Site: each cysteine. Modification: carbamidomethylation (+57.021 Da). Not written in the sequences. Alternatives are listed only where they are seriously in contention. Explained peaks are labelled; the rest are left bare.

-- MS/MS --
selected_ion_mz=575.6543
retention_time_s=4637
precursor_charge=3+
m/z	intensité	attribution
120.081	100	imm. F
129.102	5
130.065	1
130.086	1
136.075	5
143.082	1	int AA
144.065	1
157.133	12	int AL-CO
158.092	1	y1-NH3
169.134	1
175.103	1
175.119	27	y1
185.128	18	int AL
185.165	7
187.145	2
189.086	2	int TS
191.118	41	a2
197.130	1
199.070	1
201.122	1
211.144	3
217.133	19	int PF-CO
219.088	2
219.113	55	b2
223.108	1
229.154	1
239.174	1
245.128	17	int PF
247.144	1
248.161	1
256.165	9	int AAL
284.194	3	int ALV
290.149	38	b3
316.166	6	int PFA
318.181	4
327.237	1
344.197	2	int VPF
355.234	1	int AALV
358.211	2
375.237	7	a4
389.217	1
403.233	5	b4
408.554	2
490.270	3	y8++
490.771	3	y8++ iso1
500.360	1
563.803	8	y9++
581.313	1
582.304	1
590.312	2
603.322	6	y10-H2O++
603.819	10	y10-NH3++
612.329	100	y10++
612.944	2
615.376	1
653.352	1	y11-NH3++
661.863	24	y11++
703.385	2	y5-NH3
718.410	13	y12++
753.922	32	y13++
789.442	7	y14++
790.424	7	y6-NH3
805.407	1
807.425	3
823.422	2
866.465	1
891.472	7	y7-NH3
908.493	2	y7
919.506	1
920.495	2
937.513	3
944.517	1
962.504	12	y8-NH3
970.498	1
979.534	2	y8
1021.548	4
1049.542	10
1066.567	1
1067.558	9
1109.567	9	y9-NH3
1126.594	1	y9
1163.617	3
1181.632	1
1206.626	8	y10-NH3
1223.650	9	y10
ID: FAALVPFATSFRLER (0.99)
Modified residues: none; Formula: C82H125N21O20; Precursor error: +0.1 ppm; Protein's organism: Dreissena polymorpha; Neutral mass: 1723.941 Da; Order not fixed by the main ion series: T9-E14

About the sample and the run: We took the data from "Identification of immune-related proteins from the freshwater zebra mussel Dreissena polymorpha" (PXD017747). organism=Dreissena polymorpha. The peptides result from digestion with trypsin. Analysis was carried out on Q Exactive HF.